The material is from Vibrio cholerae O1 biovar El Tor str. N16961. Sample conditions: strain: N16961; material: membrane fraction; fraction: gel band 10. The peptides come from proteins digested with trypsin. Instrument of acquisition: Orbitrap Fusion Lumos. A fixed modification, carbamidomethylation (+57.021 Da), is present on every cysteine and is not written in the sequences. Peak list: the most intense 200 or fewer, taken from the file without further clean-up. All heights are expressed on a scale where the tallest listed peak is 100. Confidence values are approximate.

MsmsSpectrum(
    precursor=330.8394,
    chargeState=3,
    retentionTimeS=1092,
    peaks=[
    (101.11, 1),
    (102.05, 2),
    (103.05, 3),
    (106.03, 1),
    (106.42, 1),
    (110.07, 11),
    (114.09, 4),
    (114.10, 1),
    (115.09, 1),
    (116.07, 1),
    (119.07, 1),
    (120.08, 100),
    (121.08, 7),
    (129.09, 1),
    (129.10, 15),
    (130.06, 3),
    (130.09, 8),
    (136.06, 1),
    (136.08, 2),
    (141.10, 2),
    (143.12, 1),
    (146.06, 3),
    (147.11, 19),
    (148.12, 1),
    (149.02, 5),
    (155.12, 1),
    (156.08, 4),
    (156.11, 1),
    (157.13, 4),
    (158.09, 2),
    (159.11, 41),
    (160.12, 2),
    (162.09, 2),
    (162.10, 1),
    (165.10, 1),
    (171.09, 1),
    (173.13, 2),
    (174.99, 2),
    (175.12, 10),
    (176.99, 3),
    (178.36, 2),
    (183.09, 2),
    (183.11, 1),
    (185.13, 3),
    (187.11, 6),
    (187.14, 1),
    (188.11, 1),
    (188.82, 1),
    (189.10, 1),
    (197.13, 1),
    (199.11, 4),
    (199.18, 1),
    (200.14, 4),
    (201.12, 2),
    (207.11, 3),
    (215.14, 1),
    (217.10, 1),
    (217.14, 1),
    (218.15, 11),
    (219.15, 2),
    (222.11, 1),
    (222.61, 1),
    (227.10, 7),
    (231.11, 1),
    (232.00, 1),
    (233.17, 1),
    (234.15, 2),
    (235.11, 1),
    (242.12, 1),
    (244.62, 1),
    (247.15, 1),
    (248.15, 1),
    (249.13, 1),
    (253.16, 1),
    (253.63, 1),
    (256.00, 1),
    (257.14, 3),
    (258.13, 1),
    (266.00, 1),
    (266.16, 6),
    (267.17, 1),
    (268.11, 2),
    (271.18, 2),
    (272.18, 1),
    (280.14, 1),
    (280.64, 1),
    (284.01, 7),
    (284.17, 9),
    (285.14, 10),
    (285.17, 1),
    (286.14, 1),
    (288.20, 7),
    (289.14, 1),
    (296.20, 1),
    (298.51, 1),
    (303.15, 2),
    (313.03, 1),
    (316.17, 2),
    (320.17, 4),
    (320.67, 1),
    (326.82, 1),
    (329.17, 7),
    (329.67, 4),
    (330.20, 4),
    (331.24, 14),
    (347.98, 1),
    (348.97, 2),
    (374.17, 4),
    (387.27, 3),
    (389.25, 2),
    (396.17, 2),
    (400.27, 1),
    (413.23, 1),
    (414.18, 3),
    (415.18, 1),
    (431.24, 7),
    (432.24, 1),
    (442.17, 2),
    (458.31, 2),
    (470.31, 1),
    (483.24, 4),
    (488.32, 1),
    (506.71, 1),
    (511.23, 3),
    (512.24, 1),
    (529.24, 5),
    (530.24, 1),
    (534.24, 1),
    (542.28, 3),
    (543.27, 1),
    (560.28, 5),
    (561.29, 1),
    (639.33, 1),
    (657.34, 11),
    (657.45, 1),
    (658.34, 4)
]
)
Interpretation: FSVPEFHK (prob. 99%)
Error: -0.7 ppm | Explained intensity: 63% | Cleavages seen: 6 of 7 | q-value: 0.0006 | Species: Vibrio cholerae | Neutral mass: 989.496 Da | Order not fixed by the main ion series: F1-S2
What each peak is: imm K at 101.11, imm E at 102.05, imm H at 110.07, imm F at 120.08, imm F 13C at 121.08, y1-H2O at 129.10, y1-NH3 at 130.09, y1 at 147.11, y1 13C at 148.12, internal SV-CO at 159.11, internal SV-CO 13C at 160.12, internal SV at 187.11, internal SV 13C at 188.11, internal VP at 197.13, internal PE-CO at 199.11, a2 at 207.11, b2-H2O at 217.10, internal PE at 227.10, b2 at 235.11, internal FH-CO at 257.14, y2-H2O at 266.16, y2 at 284.17, internal FH at 285.14, internal FH 13C at 286.14, b3-H2O at 316.17, y5-H2O^2+ at 320.17, y5-H2O^2+ 13C at 320.67, y5^2+ at 329.17, y5^2+ 13C at 329.67, internal PEF at 374.17, internal EFH-H2O at 396.17, y3-H2O at 413.23, internal EFH at 414.18, internal EFH 13C at 415.18, y3 at 431.24, y3 13C at 432.24, internal PEFH at 511.23, y4-H2O at 542.28, y4 at 560.28, y5-H2O at 639.33, y5 at 657.34, y5 13C at 658.34